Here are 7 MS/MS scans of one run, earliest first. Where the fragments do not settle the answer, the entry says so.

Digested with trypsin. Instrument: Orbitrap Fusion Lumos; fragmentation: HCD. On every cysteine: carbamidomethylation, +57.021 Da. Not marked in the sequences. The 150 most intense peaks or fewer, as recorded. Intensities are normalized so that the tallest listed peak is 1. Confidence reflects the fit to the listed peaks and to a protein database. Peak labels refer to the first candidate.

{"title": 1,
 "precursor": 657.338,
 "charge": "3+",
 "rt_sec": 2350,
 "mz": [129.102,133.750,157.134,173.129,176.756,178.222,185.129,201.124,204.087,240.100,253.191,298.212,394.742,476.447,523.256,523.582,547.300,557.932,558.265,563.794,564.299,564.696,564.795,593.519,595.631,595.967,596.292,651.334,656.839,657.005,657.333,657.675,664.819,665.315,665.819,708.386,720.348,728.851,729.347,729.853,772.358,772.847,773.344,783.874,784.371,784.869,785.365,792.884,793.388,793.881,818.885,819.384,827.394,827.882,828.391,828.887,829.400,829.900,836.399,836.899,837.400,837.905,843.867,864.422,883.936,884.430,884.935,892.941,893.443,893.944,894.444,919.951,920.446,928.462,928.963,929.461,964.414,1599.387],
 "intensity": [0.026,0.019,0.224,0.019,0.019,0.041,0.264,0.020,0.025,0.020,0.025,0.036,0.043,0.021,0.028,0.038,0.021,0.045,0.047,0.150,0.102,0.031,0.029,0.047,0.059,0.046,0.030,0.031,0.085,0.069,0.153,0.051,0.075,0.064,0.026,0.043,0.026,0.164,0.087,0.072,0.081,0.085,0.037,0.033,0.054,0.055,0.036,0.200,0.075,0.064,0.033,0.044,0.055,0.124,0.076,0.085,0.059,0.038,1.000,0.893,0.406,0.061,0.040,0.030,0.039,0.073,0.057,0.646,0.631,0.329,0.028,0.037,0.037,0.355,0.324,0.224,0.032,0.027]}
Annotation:
708.386,y5
563.794,y8++ +FRD
664.819,y10++ +SD
728.851,y11++ +Q
792.884,y12++ +Q
836.399,y13++ +S
557.932,y13+++
892.941,y14++ +I
595.631,y14+++
928.462,y15++ +A
185.129,b2 +LA
298.212,b3 +I
129.102,y1-H2O
720.348,y11-NH3++
783.874,y12-H2O++
784.371,y12-NH3++
827.394,y13-H2O++
827.882,y13-NH3++
883.936,y14-H2O++
884.430,y14-NH3++
919.951,y15-NH3++
157.134,a2
651.334,precursor-NH3+++
657.005,precursor+++
173.129,int(IS-CO)
201.124,int(IS)
558.265,y13+++ isotope
564.299,y8++ isotope
595.967,y14+++ isotope
657.333,precursor+++ isotope
665.315,y10++ isotope
665.819,y10++ 2nd isotope
729.347,y11++ isotope
729.853,y11++ 2nd isotope
784.869,y12-NH3++ isotope
785.365,y12-NH3++ 2nd isotope
793.388,y12++ isotope
836.899,y13++ isotope
837.400,y13++ 2nd isotope
837.905,y13++ 3rd isotope
884.935,y14-NH3++ isotope
893.443,y14++ isotope
893.944,y14++ 2nd isotope
894.444,y14++ 3rd isotope
920.446,y15-NH3++ isotope
928.963,y15++ isotope
929.461,y15++ 2nd isotope
Shortlist:
  LAISQQSDFRDNRYQK via the M+1 peak	high

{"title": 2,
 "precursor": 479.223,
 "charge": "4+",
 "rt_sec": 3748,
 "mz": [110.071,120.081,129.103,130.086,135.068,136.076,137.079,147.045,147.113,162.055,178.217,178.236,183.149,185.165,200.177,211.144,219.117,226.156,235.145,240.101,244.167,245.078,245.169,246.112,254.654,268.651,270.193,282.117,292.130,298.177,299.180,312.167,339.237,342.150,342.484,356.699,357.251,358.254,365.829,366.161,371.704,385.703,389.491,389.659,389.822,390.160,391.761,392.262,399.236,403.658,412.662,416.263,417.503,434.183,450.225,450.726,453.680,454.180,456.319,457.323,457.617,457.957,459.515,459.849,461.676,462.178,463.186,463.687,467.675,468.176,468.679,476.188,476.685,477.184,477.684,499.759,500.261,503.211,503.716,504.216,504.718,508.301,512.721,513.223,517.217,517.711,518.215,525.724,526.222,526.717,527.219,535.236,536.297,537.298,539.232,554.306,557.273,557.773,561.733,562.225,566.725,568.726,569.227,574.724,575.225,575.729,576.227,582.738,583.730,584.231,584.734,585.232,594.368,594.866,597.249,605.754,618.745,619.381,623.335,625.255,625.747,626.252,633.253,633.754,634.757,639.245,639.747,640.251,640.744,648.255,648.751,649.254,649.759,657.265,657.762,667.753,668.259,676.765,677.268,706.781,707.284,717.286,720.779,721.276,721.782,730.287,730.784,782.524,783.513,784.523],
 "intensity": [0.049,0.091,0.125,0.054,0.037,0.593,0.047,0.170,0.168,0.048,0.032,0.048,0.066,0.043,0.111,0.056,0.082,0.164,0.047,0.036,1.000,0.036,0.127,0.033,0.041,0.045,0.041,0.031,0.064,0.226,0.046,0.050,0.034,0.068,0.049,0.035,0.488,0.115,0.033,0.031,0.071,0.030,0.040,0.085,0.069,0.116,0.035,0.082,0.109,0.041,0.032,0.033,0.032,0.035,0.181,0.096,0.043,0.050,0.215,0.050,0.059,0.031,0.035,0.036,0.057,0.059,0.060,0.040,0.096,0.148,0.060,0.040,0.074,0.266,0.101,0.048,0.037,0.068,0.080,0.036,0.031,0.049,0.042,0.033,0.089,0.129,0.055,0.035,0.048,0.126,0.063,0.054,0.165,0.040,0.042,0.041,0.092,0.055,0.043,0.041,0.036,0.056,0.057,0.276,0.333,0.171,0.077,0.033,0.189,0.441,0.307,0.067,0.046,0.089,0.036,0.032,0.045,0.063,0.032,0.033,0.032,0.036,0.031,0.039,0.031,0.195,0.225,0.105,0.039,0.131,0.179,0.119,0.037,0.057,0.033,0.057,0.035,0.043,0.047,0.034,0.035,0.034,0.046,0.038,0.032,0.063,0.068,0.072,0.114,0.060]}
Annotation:
147.113,y1 +K
244.167,y2 +P
357.251,y3 +L
456.319,y4 +V
619.381,y5 +Y
270.193,b2 +RI
399.236,b3 +E
536.297,b4 +H
268.651,b4++
623.335,b5 +S
312.167,b5++
385.703,b6++ +F
450.225,b7++ +E
499.759,b8++ +V
583.730,b9++ +D[Cation:Fe]
389.491,b9+++
648.255,b10++ +E
129.103,y1-H2O
130.086,y1-NH3
226.156,y2-H2O
574.724,b9-H2O++
639.245,b10-H2O++
720.779,b11-H2O++
508.301,a4
183.149,int(LP-CO)
211.144,int(LP)
110.071,imm. H
120.081,imm. F
136.076,imm. Y
137.079,imm. Y isotope
245.169,y2 isotope
358.254,y3 isotope
450.726,b7++ isotope
457.323,y4 isotope
500.261,b8++ isotope
537.298,b4 isotope
575.225,b9-H2O++ isotope
575.729,b9-H2O++ 2nd isotope
576.227,b9-H2O++ 3rd isotope
639.747,b10-H2O++ isotope
640.251,b10-H2O++ 2nd isotope
648.751,b10++ isotope
649.254,b10++ 2nd isotope
649.759,b10++ 3rd isotope
721.276,b11-H2O++ isotope
721.782,b11-H2O++ 2nd isotope
Shortlist:
  RIEHSFEVDEYVLPK with an iron(III) ion in place of three protons (+52.911 Da); the site is not settled	fairly high

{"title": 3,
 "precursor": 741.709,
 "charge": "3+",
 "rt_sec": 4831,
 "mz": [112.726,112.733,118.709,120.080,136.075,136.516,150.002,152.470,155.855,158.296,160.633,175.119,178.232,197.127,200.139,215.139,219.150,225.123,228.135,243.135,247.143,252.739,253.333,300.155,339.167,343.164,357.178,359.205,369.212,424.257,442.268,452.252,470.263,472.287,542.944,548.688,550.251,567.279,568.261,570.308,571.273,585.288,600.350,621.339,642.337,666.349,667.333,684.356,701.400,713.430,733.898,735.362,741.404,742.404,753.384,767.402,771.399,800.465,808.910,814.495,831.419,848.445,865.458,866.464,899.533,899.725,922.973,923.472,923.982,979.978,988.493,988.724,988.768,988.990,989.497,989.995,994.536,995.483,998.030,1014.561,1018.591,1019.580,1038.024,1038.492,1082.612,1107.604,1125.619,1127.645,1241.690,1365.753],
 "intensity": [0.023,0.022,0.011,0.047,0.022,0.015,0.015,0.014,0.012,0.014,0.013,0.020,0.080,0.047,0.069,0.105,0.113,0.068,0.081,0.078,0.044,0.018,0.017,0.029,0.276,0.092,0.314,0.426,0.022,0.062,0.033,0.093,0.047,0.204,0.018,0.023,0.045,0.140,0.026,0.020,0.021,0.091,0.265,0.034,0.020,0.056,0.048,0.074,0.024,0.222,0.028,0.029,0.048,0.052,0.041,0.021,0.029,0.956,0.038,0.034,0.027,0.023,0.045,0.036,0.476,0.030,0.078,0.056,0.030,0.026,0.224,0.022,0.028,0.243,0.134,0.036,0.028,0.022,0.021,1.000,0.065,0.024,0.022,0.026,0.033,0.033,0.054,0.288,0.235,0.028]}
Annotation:
175.119,y1 +R
701.400,y6
814.495,y7 +I
808.910,y14++
865.458,y15++ +I
922.973,y16++ +D
988.493,y17++ +M
1038.024,y18++ +V
247.143,b2 +FV
979.978,y17-NH3++
219.150,a2
735.362,precursor-H2O+++
120.080,imm. F
923.472,y16++ isotope
988.990,y17++ isotope
989.497,y17++ 2nd isotope
989.995,y17++ 3rd isotope
Shortlist:
  FVMDIQDRGMTNINDALLR via the M+1 peak	fairly high

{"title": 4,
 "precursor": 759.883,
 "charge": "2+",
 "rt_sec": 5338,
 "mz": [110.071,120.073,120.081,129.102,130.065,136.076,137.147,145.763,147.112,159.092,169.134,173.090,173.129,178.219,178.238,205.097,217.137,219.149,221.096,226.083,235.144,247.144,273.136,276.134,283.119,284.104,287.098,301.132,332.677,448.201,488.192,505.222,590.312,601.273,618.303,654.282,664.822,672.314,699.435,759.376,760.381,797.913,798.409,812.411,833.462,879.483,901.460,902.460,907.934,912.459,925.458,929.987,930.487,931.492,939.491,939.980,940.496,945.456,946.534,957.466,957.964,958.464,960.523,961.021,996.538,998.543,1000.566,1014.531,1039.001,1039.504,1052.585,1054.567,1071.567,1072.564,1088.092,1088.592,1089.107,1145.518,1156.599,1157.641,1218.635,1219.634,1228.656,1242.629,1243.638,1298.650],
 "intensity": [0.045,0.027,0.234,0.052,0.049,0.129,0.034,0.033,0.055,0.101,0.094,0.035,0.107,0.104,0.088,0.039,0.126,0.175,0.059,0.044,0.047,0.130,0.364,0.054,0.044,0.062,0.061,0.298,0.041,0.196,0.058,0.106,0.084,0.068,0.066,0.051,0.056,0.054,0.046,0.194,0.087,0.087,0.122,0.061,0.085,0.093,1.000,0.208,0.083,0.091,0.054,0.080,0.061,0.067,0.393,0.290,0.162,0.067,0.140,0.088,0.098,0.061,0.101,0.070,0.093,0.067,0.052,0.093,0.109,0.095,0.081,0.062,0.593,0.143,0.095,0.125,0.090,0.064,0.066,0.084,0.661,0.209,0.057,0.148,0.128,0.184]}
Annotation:
221.096,y2 +MA
901.460,y9
1014.531,y10 +L
1071.567,y11 +G
1218.635,y12 +F
301.132,b2 +NW
448.201,b3 +F
505.222,b4 +G
618.303,b5 +L
1156.599,b10
996.538,y10-H2O
283.119,b2-H2O
284.104,b2-NH3
488.192,b4-NH3
601.273,b5-NH3
273.136,a2
590.312,a5
205.097,int(FG)
120.081,imm. F
159.092,imm. W
902.460,y9 isotope
1072.564,y11 isotope
1219.634,y12 isotope
Shortlist:
  NWFGLPGRLDAAMA	fairly high

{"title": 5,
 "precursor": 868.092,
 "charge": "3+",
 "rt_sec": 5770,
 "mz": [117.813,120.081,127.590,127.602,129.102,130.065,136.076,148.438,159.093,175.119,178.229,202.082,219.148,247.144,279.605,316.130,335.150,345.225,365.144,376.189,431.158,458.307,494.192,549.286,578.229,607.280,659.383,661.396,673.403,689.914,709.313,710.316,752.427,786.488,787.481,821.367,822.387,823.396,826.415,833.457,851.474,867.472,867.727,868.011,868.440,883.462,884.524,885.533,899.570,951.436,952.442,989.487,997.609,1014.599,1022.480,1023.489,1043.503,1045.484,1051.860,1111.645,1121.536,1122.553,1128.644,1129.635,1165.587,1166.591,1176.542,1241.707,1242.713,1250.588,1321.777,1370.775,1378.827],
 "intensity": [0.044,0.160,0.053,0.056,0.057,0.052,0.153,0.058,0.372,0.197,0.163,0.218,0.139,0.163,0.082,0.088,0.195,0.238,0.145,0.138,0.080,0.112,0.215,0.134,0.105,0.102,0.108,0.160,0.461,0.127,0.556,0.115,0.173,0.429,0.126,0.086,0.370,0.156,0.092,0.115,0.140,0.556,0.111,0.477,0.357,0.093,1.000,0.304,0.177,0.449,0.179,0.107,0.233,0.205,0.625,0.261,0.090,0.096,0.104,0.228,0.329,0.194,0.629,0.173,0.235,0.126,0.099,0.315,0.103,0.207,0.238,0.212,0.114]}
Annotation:
175.119,y1 +R
335.150,y2 +C
549.286,y4 +TL
709.313,y5 +C
822.387,y6 +I
951.436,y7 +E
1022.480,y8 +A
1121.536,y9 +V
1250.588,y10 +E
247.144,b2 +FV
376.189,b3 +E
659.383,b6 +LGL
1165.587,b11
219.148,a2
365.144,int(SNY)
120.081,imm. F
136.076,imm. Y
159.093,imm. W
710.316,y5 isotope
823.396,y6 isotope
952.442,y7 isotope
1023.489,y8 isotope
1166.591,b11 isotope
Shortlist:
  FVELGLSNYAAWEVAEICTLCR via the M+1 peak	high

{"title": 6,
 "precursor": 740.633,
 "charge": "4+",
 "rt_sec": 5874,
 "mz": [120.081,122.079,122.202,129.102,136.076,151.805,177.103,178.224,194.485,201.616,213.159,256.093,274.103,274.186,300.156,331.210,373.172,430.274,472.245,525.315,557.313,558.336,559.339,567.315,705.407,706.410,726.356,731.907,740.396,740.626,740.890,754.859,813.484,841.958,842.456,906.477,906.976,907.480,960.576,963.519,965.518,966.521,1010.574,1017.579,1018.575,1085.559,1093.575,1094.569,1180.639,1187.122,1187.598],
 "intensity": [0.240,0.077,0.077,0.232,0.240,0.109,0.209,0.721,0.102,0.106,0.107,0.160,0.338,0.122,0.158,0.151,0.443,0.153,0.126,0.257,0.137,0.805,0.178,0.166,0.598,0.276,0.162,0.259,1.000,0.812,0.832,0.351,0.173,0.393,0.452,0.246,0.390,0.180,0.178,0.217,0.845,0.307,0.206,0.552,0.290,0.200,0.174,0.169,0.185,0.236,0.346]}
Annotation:
331.210,y3 +VGR
430.274,y4 +V
558.336,y6 +GA
705.407,y7 +F
965.518,y9 +PY
1093.575,y10 +Q
731.907,y13++ +LQK
841.958,y15++ +GY
906.477,y16++ +E
1187.122,y21++
274.103,b3 +ASD
373.172,b4 +V
472.245,b5 +V
256.093,b3-H2O
567.315,b6-H2O
213.159,int(VL)
300.156,int(LEG)
120.081,imm. F
136.076,imm. Y
559.339,y6 isotope
706.410,y7 isotope
842.456,y15++ isotope
906.976,y16++ isotope
907.480,y16++ 2nd isotope
966.521,y9 isotope
1094.569,y10 isotope
Shortlist:
  ASDVVLGFDELEGYLQKQPYFGAVVGR via the M+2 peak	medium
  ASDVVLGFDELEGYLQ[Deamidated]KQPYFGAVVGR via the M+1 peak	very low

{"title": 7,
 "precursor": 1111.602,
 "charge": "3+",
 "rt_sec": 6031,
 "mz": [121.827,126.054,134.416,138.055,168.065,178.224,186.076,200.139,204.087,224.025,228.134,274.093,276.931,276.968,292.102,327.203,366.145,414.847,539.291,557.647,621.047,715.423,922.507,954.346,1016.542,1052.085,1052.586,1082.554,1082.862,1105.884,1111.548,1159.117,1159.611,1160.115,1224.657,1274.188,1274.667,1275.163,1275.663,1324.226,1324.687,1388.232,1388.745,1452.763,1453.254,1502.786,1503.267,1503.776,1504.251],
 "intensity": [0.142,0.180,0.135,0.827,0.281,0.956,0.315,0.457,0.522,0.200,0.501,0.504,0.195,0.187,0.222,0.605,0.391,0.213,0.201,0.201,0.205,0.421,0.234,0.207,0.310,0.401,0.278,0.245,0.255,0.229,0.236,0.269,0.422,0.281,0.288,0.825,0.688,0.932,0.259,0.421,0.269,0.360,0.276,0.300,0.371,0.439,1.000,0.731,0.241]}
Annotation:
715.423,y12++
1016.542,y17++
1052.085,y18++ +A
1159.611,y20++ +NT
1274.667,y22++ +TE
1388.232,y24++ +QV
1452.763,y25++ +E
1503.267,y26++ +T
228.134,b2 +NL
327.203,b3 +V
539.291,b5-H2O
200.139,a2
1052.586,y18++ isotope
1160.115,y20++ isotope
1275.163,y22++ isotope
1275.663,y22++ 2nd isotope
1388.745,y24++ isotope
1453.254,y25++ isotope
1503.776,y26++ isotope
Shortlist:
  NLVTEQVTENTATISWDPVQ[Deamidated]AVIDRYLVR via the M+1 peak	medium